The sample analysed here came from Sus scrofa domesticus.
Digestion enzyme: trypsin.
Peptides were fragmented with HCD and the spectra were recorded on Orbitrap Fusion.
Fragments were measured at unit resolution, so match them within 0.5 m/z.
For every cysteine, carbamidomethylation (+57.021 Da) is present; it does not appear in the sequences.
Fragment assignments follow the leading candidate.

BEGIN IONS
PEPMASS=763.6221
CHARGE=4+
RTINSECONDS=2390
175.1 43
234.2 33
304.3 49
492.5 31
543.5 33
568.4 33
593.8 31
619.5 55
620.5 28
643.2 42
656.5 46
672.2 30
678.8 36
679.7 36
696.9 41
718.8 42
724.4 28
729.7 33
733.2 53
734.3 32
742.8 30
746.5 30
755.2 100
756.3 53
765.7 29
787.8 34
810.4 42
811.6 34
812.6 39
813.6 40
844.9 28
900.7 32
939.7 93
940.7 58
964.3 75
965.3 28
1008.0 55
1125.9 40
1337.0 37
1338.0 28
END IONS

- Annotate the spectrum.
  - 175.1: y1
- 304.3: y2
- 568.4: b5
- 619.5: y4
- 620.5: y4 iso1
- 643.2: y16+++
- 672.2: y17+++
- 810.4: b7
- 813.6: y6
- 900.7: y7
- 939.7: b8
- 940.7: b8 iso1
- 964.3: y16++
- 1125.9: b10
- 1337.0: y11
- 1338.0: y11 iso1

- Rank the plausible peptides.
  RPQVSLEEVSPQEHVFTSTSGHWEER
Reliability: 99%
Alternative assignments: none found

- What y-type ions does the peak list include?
  y1, y2, y4, y6, y7, y11, y16 and y17.

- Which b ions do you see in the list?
  b5, b7, b8 and b10.